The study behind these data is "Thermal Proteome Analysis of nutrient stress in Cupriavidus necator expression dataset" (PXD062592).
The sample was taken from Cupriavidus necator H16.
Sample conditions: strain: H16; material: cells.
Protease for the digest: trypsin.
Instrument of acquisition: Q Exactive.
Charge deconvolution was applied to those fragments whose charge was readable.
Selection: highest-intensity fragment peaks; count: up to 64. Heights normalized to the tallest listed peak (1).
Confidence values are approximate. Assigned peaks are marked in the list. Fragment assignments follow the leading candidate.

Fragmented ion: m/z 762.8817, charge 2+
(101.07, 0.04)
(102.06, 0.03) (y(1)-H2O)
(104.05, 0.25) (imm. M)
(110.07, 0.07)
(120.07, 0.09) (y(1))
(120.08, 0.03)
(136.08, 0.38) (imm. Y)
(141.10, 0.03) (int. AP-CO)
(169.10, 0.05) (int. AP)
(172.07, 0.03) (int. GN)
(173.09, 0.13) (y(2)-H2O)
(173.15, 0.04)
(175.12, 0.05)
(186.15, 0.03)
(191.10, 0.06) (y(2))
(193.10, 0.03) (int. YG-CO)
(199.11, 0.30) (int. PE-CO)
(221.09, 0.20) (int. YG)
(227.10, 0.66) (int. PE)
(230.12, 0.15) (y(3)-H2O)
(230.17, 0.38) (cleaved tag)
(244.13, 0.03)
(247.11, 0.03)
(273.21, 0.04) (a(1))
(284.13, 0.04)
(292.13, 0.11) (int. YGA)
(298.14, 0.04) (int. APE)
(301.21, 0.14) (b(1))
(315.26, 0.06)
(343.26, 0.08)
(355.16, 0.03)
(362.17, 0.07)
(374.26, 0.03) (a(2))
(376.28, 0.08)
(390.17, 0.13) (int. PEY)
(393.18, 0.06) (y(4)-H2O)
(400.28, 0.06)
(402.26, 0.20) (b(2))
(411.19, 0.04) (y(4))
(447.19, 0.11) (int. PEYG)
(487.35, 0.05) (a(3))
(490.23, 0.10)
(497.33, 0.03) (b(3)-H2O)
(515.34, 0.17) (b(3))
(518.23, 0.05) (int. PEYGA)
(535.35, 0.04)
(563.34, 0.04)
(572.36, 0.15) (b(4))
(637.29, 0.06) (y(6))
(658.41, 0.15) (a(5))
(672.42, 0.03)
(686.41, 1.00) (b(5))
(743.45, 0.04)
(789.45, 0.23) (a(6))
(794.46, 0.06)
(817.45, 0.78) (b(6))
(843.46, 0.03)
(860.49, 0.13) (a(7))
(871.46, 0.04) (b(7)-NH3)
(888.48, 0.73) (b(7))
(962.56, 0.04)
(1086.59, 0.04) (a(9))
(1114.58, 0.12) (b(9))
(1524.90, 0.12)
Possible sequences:
- (+229.16)-ATIGNMAPEYGAT [99%]
Elemental formula: C63[13C]4H106N15[15N]O22S
Share of listed intensity explained: 86%
Cleavages seen: 10 of 12
Protein match: Aconitate hydratase (acnA, Q0K8F1)
Observed mass: 1523.749 Da
Residues the ladder does not order: P8-E9, Y10-G11